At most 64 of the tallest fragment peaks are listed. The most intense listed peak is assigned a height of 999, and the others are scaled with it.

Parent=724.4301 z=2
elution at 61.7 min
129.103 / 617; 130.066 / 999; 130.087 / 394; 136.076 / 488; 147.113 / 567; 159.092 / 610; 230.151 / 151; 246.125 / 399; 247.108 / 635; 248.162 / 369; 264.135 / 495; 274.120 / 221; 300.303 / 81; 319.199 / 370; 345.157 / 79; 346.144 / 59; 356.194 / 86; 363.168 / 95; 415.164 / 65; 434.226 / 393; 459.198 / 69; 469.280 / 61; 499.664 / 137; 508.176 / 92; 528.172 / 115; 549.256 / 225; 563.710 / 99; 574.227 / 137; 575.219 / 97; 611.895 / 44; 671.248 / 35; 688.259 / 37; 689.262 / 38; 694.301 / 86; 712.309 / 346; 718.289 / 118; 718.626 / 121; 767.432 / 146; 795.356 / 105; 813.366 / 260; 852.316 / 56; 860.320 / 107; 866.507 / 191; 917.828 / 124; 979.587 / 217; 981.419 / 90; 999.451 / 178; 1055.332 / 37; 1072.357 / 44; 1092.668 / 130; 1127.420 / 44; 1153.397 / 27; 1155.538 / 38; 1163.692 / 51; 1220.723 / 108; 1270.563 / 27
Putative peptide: GAVGALLVYDITKK
Match probability: 0.95
PTMs: none
Precursor error: +0.7 ppm
Matched intensity: 27%
Bonds covered: 6 of 13
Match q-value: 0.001
Organism: Plasmodium falciparum
Precursor neutral mass: 1446.846 Da
Residues the ladder does not order: G1-V3, G4-A5, Y9-K13
Identified fragments:
129.103 / 617 <y(1)-H2O>; 130.066 / 999 <unknown>; 130.087 / 394 <y(1)-NH3>; 136.076 / 488 <imm Y>; 147.113 / 567 <y(1)>; 159.092 / 610 <unknown>; 230.151 / 151 <unknown>; 246.125 / 399 <unknown>; 247.108 / 635 <unknown>; 248.162 / 369 <unknown>; 264.135 / 495 <unknown>; 274.120 / 221 <unknown>; 300.303 / 81 <unknown>; 319.199 / 370 <unknown>; 345.157 / 79 <unknown>; 346.144 / 59 <unknown>; 356.194 / 86 <b(5)>; 363.168 / 95 <unknown>; 415.164 / 65 <unknown>; 434.226 / 393 <unknown>; 459.198 / 69 <unknown>; 469.280 / 61 <b(6)>; 499.664 / 137 <unknown>; 508.176 / 92 <unknown>; 528.172 / 115 <unknown>; 549.256 / 225 <unknown>; 563.710 / 99 <unknown>; 574.227 / 137 <unknown>; 575.219 / 97 <unknown>; 611.895 / 44 <unknown>; 671.248 / 35 <unknown>; 688.259 / 37 <unknown>; 689.262 / 38 <unknown>; 694.301 / 86 <unknown>; 712.309 / 346 <unknown>; 718.289 / 118 <unknown>; 718.626 / 121 <unknown>; 767.432 / 146 <y(6)>; 795.356 / 105 <unknown>; 813.366 / 260 <unknown>; 852.316 / 56 <unknown>; 860.320 / 107 <unknown>; 866.507 / 191 <y(7)>; 917.828 / 124 <unknown>; 979.587 / 217 <y(8)>; 981.419 / 90 <unknown>; 999.451 / 178 <unknown>; 1055.332 / 37 <unknown>; 1072.357 / 44 <unknown>; 1092.668 / 130 <y(9)>; 1127.420 / 44 <unknown>; 1153.397 / 27 <unknown>; 1155.538 / 38 <unknown>; 1163.692 / 51 <unknown>; 1220.723 / 108 <y(11)>; 1270.563 / 27 <unknown>

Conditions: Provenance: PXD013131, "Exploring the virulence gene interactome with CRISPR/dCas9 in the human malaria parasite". The analysed material came from Plasmodium falciparum 3D7. Recorded for this sample: strain: 3D7. Peptides were produced with trypsin as the protease. Fragmentation by HCD; spectra measured on Q Exactive HF-X.